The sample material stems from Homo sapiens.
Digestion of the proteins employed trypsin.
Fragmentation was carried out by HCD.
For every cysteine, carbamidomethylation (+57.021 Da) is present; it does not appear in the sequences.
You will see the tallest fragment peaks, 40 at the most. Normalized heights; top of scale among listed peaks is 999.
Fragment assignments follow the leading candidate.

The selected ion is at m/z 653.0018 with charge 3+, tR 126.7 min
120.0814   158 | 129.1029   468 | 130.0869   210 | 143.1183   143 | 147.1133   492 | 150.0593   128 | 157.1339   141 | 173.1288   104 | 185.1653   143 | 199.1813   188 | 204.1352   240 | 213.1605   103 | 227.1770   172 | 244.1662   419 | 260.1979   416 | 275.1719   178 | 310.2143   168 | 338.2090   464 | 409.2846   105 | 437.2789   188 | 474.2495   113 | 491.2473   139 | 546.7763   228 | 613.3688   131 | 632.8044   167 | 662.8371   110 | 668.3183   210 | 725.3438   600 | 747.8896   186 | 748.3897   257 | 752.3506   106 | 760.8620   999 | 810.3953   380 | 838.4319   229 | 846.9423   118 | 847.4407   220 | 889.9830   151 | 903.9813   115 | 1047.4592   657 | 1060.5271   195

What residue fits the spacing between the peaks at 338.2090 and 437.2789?
Measured gap 99.0699 versus residue mass 99.0684: a match to valine (V).

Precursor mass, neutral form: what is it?
Taking the proton mass 1.00728 off the m/z and then multiplying by 3 gives 1955.984 Da.

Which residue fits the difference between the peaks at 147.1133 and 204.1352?
The spacing of 57.0219 matches glycine (G), whose residue mass is 57.0215.

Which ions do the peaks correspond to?
* 129.1029 = y1-H2O+
* 130.0869 = y1-NH3+
* 147.1133 = y1+
* 185.1653 = int(IV-CO)
* 199.1813 = int(LI-CO)
* 204.1352 = y2+
* 213.1605 = int(IV)
* 227.1770 = int(LI)
* 275.1719 = y3+
* 310.2143 = a3+
* 338.2090 = b3+
* 409.2846 = a4+
* 437.2789 = b4+
* 491.2473 = y5+
* 546.7763 = y10++
* 632.8044 = y12++
* 668.3183 = y13++
* 725.3438 = y14++
* 752.3506 = y15-NH3++
* 760.8620 = y15++
* 810.3953 = y16++
* 847.4407 = b9-H2O+

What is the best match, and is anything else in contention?
  [Gln->pyro-Glu]-QLIVANAGDSRCVVSEAGK [0.99]

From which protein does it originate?
Protein phosphatase 1G (PPM1G, O15355), residues 340 to 358.

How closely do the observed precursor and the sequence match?
theoretical_mz=652.9984; error=+5.2 ppm.